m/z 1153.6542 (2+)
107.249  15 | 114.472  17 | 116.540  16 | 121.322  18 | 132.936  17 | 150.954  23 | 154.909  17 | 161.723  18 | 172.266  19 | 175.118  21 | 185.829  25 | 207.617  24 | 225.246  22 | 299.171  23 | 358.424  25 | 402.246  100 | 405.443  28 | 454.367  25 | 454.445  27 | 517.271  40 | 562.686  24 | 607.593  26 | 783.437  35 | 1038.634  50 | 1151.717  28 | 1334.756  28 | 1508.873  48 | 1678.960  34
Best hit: SEALNLAVIDELPLVVIDVQR - 90%
Modifications: none | Formula: C103H176N26O33 | Precursor error: +2.0 ppm | Bonds covered: 7 of 20 | Stretches of unproven order: S1-L6, A7-V8, I9-E11, P13-I17, V19-Q20
Fragment ions: 175.12 y1, 299.17 internal-ALN, 402.25 y3, 517.27 y4, 1038.63 y9, 1151.72 y10, 1508.87 y13, 1678.96 y15

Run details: Sample organism: Prevotella intermedia ATCC 25611 = DSM 20706. Sample details: strain: ATCC 25611; medium: brain-heart infusion and tryptic soy broth with hemin, vitamin K and cysteine; time: 24 h growth. The protease used was trypsin. Mass spectrometer used: Orbitrap Fusion Lumos.